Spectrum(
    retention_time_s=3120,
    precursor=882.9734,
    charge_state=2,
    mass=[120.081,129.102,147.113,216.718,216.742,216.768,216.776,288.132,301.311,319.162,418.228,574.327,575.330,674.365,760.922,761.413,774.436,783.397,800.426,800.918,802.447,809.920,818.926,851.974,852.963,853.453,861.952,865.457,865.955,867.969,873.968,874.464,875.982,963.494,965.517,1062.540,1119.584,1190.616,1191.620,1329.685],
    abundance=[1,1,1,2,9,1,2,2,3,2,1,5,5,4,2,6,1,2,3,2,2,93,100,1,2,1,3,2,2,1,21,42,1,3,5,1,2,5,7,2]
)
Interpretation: ASFLRAGVYPERVGDK, probability 99%
Mods: none; Formula: C79H125N23O23; Theoretical neutral mass: 1763.9319 Da; Precursor error: +0.2 ppm; Explained intensity: 60%; Backbone bonds with an ion: 9 of 15; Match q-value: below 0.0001; Protein match: Dynamin-1 (Dnm1, P39053); Position in protein: 618-633; Order taken from the database: A1-R5, P10-E11, G14-D15
Matched peaks:
- 120.081: imm F
- 129.102: y1-H2O
- 147.113: y1
- 288.132: b3-H2O
- 319.162: y3
- 418.228: y4
- 574.327: y5
- 575.330: b5
- 674.365: b12^2
- 783.397: y7-NH3
- 800.426: y7
- 800.918: b15-H2O^2
- 802.447: b8
- 809.920: b15^2
- 873.968: precursor-H2O^2
- 874.464: precursor-NH3^2
- 963.494: y8
- 965.517: b9
- 1062.540: y9
- 1119.584: y10
- 1190.616: y11
- 1191.620: b11
- 1329.685: b12-H2O

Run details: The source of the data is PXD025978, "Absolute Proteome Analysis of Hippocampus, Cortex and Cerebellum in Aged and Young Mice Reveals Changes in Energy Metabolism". Sample origin: Mus musculus. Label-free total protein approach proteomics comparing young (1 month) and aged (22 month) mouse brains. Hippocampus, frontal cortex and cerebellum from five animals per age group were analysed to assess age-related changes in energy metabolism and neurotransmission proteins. Sample details: strain: C57BL/10J; extract: SDS lysate, MED FASP LysC and trypsin digest. The peptides result from digestion with trypsin. The measurements used Q Exactive HF as the mass spectrometer and HCD for fragmentation.